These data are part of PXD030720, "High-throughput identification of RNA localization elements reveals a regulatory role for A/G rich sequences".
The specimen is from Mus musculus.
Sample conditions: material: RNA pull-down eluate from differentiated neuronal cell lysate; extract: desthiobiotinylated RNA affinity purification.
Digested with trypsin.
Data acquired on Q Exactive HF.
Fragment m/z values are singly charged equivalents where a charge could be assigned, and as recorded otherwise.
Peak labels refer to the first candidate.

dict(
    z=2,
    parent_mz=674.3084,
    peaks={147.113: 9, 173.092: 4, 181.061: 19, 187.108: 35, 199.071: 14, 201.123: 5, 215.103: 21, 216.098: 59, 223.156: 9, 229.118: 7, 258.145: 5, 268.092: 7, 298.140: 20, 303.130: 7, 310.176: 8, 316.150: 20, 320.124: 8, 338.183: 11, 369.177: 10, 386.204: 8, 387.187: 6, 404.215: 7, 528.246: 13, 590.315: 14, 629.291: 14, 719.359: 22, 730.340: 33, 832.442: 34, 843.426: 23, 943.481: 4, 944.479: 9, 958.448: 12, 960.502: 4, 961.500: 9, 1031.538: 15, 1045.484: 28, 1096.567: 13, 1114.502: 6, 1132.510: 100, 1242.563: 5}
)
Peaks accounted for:
147.113 → y1+
310.176 → y2+
528.246 → y3+
629.291 → y4+
730.340 → y5+
843.426 → y6+
958.448 → y7+
1045.484 → y8+
1132.510 → y9+
216.098 → b2+
303.130 → b3+
1114.502 → y9-H2O+
1242.563 → y10-H2O+
199.071 → b2-NH3+
201.123 → internal DL-CO
229.118 → internal DL
298.140 → internal SDL-H2O
316.150 → internal SDL
320.124 → internal TW(+31.99)
Shortlist:
- SQSSDLTTW(+31.99)YK: 90%
Modified residues: dioxidation on W9
Theoretical neutral mass: 1346.5990 Da
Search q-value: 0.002
Source protein: HBS1-like protein (Hbs1l, Q69ZS7)
Protein positions: 454-464